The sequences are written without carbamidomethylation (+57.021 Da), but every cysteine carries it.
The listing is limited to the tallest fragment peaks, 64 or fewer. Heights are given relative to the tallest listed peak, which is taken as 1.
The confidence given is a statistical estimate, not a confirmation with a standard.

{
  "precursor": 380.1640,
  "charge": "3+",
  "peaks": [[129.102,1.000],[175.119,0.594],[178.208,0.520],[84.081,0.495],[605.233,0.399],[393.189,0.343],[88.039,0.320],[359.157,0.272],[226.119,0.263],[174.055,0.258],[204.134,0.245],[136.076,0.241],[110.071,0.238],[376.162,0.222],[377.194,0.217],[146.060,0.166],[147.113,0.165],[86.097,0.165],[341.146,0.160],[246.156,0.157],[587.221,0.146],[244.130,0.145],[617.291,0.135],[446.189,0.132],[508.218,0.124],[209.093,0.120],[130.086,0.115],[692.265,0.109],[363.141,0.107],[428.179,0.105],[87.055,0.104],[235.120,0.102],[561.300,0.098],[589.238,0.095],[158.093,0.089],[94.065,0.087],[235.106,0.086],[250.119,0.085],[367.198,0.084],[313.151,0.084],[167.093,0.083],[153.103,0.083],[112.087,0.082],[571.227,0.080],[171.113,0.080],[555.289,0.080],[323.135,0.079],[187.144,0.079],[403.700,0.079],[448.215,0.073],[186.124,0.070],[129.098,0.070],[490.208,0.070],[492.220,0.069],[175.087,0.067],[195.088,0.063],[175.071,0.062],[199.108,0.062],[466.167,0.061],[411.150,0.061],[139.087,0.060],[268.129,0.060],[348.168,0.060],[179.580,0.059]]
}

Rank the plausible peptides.
DKDSSNDW(+15.99)R [secure, 99%]

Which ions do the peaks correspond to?
84.081 Imm-K-NH3, 87.055 Imm-N, 88.039 a1, 112.087 Imm-R-NH3, 158.093 y1-NH3, 175.119 y1, 226.119 b2-H2O, 244.130 b2, 341.146 b3-H2O, 359.157 b3, 377.194 y2, 428.179 b4-H2O, 446.189 b4, 492.220 y3, 589.238 y4-NH3

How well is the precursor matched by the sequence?
Referenced to the computed m/z of 380.1635, the error is +1.3 ppm.